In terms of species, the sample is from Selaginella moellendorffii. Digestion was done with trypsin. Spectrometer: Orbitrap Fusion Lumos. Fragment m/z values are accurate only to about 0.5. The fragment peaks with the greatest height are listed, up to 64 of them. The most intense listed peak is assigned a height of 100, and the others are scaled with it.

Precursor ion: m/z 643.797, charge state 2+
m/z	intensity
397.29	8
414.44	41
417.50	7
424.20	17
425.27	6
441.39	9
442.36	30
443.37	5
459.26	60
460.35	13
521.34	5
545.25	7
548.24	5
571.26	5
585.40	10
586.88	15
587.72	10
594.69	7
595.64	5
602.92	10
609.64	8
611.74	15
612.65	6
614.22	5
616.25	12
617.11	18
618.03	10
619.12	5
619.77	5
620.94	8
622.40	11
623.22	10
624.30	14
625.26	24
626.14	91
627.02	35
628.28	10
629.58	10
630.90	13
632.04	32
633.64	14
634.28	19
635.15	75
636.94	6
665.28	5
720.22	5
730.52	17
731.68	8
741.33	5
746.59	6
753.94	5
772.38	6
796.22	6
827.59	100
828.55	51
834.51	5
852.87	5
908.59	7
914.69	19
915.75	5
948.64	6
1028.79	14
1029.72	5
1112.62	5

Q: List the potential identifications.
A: EENSPPSEIER (near certain)

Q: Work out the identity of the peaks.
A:
- y7 2+, 414.44
- y3, 417.50
- b4-H2O, 442.36
- b4, 460.35
- y5, 633.64
- precursor-H2O 2+, 635.15
- y6, 730.52
- y6 M+1, 731.68
- y7, 827.59
- y7 M+1, 828.55
- y8, 914.69
- y8 M+1, 915.75
- y9, 1028.79
- y9 M+1, 1029.72
- b10, 1112.62